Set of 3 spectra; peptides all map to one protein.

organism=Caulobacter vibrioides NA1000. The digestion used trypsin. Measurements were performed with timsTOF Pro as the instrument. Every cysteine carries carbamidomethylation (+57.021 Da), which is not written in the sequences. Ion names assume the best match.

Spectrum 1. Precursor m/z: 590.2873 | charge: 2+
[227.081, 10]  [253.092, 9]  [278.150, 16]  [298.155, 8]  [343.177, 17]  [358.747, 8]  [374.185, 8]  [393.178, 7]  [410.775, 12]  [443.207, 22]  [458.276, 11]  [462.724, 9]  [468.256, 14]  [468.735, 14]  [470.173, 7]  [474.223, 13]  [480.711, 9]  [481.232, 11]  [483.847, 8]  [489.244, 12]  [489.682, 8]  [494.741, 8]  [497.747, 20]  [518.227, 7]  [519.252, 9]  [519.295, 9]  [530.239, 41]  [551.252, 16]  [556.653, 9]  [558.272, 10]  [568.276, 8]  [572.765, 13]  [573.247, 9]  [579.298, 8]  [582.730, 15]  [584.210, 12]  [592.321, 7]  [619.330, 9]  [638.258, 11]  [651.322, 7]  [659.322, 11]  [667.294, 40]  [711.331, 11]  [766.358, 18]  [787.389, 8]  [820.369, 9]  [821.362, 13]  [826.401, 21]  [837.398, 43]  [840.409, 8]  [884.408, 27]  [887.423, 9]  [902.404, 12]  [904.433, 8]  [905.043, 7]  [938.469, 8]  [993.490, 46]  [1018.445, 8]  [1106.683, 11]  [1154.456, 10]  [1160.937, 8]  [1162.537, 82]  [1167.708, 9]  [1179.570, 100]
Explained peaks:
y2 278.15
b3 343.18
y3 393.18
y8++ 468.74
y4 530.24
y5 667.29
y6 766.36
b7 787.39
y7-NH3 820.37
y7 837.40
b8-H2O 884.41
b8 902.40
y9 993.49
parent 1179.57
Top hit: WGVAVHHDMK
Estimated probability: 99%
Next best: -

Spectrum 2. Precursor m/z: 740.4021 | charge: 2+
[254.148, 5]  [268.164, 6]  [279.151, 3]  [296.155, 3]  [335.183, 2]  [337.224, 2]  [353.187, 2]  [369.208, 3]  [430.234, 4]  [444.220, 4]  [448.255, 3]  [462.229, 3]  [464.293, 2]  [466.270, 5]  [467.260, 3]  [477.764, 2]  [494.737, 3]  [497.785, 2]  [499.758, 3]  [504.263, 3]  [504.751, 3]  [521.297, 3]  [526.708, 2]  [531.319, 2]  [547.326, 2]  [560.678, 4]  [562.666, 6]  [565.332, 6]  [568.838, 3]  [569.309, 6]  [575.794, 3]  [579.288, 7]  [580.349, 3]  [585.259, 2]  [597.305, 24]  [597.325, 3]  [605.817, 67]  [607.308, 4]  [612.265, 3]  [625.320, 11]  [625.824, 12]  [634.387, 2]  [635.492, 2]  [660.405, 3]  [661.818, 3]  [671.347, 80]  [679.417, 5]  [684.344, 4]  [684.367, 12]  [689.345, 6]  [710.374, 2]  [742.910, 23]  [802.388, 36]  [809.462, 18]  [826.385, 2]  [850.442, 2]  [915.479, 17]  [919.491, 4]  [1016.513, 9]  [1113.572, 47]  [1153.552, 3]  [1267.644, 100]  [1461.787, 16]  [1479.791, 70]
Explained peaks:
internal VGP 254.15
b5 464.29
y9-H2O++ 499.76
b6-H2O 547.33
b6 565.33
y11-NH3++ 597.31
y11++ 605.82
y12-H2O++ 625.32
y12-NH3++ 625.82
b7-H2O 660.41
y6 671.35
y7 802.39
b8 809.46
y8 915.48
y9 1016.51
y10 1113.57
y12 1267.64
parent 1479.79
Top hit: LVGPPTLMPAQAER
Estimated probability: 99%
Next best: -

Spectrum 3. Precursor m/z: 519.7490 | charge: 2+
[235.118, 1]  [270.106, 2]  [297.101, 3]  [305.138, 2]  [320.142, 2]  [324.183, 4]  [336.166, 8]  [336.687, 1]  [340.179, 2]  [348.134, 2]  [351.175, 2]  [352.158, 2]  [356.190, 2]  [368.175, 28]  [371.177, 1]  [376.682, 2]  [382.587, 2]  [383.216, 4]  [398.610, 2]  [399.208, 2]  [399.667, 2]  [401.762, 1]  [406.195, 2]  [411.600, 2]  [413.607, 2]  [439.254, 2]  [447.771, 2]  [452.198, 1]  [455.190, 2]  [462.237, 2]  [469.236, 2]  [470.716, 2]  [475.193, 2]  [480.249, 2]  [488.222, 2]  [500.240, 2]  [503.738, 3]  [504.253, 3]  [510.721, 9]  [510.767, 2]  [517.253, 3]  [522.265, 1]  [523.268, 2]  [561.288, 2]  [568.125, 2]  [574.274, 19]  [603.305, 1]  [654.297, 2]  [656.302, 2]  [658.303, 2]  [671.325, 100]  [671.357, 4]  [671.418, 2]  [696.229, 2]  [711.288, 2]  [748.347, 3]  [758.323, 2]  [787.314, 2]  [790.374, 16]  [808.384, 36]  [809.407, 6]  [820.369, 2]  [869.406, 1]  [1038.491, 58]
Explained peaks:
internal HP 235.12
y6++ 336.17
a3 340.18
b3 368.18
y4 517.25
y5 574.27
y6-NH3 654.30
y6 671.33
y7 808.38
parent 1038.49
Top hit: VMHPGPMNR
Estimated probability: 99%
Next best: -

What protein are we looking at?
Aspartate carbamoyltransferase catalytic subunit (pyrB, Q9A5K4).

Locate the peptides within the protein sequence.
LVGPPTLMPAQAER (207-220), WGVAVHHDMK (221-230), VMHPGPMNR (280-288).

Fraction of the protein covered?
In residues: 33 of 332, or 10%.